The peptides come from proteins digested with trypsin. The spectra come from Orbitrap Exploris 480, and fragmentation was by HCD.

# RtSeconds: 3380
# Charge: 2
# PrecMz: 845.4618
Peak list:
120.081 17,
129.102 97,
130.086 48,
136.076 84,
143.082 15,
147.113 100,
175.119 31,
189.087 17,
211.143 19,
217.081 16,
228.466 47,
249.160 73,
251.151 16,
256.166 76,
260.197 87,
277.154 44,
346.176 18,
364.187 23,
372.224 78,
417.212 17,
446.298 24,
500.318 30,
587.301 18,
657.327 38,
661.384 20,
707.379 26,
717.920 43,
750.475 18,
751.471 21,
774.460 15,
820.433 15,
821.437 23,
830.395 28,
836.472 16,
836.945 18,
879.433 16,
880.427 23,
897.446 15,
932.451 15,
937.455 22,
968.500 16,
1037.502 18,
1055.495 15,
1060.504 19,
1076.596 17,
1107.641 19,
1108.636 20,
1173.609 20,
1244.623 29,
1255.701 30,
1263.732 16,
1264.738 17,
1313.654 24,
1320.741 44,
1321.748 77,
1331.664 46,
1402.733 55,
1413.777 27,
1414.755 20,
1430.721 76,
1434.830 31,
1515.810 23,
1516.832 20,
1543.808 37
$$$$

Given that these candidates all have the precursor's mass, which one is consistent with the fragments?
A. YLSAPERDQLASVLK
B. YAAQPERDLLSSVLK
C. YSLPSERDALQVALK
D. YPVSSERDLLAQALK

A.

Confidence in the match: 99%
Peak identities: {"129.102": "y1-H2O", "130.086": "y1-NH3", "136.076": "Imm-Y", "147.113": "y1", "249.160": "a2", "260.197": "y2", "277.154": "b2", "346.176": "b3-H2O", "364.187": "b3", "417.212": "b4-H2O", "446.298": "y4", "500.318": "y5-NH3", "587.301": "b10++", "657.327": "b12-H2O++", "707.379": "y13++", "836.472": "parent-H2O++", "836.945": "parent-NH3++", "932.451": "b8", "1060.504": "b9", "1173.609": "b10", "1244.623": "b11", "1255.701": "y11", "1313.654": "b12-H2O", "1331.664": "b12", "1402.733": "a13", "1413.777": "y13", "1430.721": "b13", "1515.810": "a14", "1543.808": "b14"}